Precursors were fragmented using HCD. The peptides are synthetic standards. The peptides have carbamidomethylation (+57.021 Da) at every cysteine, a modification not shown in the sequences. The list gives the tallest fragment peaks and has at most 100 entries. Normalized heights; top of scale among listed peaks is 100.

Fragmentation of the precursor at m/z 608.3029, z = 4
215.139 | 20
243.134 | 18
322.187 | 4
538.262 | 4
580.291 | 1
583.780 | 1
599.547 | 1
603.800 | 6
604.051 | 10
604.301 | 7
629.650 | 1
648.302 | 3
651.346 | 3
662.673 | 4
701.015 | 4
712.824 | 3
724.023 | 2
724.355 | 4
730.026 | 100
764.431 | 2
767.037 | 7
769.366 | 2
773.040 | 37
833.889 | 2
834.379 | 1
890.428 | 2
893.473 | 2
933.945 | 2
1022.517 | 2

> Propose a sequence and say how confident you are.
* LESDVQRISNEHEELISEFR - 0.99

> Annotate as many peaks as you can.
* 215.14 = a2+
* 243.13 = b2+
* 322.19 = y2+
* 538.26 = y4+
* 580.29 = y9++
* 603.80 = parent-H2O++++
* 604.05 = parent-NH3++++
* 604.30 = parent-NH3++++ isotope
* 629.65 = y15+++
* 651.35 = y5+
* 662.67 = y16+++
* 701.02 = y17+++
* 730.03 = y18+++
* 764.43 = y6+
* 769.37 = b13++
* 773.04 = y19+++
* 833.89 = b14++
* 890.43 = b15++
* 893.47 = y7+
* 1022.52 = y8+

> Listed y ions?
y2, y4, y5, y6, y7, y8, y9, y15, y16, y17, y18 and y19.

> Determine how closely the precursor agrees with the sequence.
The error is +0.1 ppm relative to the theoretical m/z of 608.3028.

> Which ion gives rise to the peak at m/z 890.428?
The ion observed at m/z 890.428 is b15++. It represents the first 15 residues (LESDVQRISNEHEEL), charge 2+.